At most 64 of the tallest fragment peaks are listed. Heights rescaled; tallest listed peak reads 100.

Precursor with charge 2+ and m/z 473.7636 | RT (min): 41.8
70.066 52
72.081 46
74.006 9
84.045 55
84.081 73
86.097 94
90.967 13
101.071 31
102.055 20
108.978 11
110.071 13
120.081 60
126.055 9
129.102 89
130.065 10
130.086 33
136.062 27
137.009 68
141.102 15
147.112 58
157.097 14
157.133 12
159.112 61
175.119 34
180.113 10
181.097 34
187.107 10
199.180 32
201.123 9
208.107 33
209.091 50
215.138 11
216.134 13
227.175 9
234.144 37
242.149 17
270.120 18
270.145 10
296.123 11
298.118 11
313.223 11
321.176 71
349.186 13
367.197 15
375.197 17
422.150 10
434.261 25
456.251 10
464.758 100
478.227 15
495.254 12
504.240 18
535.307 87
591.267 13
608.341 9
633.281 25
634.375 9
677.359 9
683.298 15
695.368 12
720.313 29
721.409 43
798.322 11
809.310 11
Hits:
  QPSVTISSK (prob. 0.99)
Mods: none; Formula: C40H71N11O15; Calculated monoisotopic mass: 945.5131 Da; Precursor error: -0.5 ppm; Observed mass: 945.513 Da; Residues the ladder does not order: Q1-P2
Labelled peaks:
70.066 52 imm(P)
72.081 46 imm(V)
74.006 9 unassigned
84.045 55 imm(Q-NH3)
84.081 73 imm(K-NH3)
86.097 94 imm(L/I)
90.967 13 unassigned
101.071 31 a1
102.055 20 unassigned
108.978 11 unassigned
110.071 13 unassigned
120.081 60 unassigned
126.055 9 unassigned
129.102 89 y1-H2O
130.065 10 unassigned
130.086 33 y1-NH3
136.062 27 unassigned
137.009 68 unassigned
141.102 15 unassigned
147.112 58 y1
157.097 14 unassigned
157.133 12 unassigned
159.112 61 SV-CO internal
175.119 34 unassigned
180.113 10 unassigned
181.097 34 unassigned
187.107 10 SV internal
199.180 32 unassigned
201.123 9 VT internal
208.107 33 b2-H2O
209.091 50 b2-NH3
215.138 11 TI internal
216.134 13 y2-H2O
227.175 9 unassigned
234.144 37 y2
242.149 17 unassigned
270.120 18 unassigned
270.145 10 unassigned
296.123 11 b3-NH3
298.118 11 unassigned
313.223 11 unassigned
321.176 71 y3
349.186 13 unassigned
367.197 15 unassigned
375.197 17 unassigned
422.150 10 unassigned
434.261 25 y4
456.251 10 unassigned
464.758 100 prec-H2O^2+
478.227 15 unassigned
495.254 12 b5-H2O
504.240 18 unassigned
535.307 87 y5
591.267 13 unassigned
608.341 9 b6-H2O
633.281 25 unassigned
634.375 9 y6
677.359 9 unassigned
683.298 15 unassigned
695.368 12 b7-H2O
720.313 29 unassigned
721.409 43 y7
798.322 11 unassigned
809.310 11 unassigned

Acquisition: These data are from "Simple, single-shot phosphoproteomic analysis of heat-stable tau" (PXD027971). Species listed for the study: Macaca mulatta and Rattus norvegicus. Sample conditions: material: dorsolateral prefrontal cortex; time: 25.3 years of age; age group: aged; extract: heat-stable fraction, total lysate (unenriched). Digestion: trypsin. Acquisition was done on Q Exactive.